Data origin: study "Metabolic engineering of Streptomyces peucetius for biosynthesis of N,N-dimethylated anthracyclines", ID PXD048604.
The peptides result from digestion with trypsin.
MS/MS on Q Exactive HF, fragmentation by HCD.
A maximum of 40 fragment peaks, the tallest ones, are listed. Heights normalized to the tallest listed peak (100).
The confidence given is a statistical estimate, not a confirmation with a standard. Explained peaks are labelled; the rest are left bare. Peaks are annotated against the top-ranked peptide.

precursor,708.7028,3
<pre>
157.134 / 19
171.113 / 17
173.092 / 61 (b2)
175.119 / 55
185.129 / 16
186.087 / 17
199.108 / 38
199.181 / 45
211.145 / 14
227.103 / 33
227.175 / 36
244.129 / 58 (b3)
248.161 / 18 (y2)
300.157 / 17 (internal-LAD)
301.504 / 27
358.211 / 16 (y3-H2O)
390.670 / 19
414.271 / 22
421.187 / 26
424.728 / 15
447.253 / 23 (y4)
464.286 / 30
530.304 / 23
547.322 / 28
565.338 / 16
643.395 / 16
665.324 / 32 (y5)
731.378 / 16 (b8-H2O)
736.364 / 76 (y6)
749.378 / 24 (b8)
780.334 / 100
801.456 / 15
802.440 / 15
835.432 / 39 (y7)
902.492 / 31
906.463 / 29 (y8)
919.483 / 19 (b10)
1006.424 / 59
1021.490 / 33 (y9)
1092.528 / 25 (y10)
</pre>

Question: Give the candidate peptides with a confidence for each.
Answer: TAAITGAYVALADAVAW(diox)AQTK (confidence 90%)

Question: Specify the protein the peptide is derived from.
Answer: Ribonuclease PH (rph, A0ABY6I996), residues 128 to 148.

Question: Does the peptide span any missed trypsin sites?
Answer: The peptide contains none.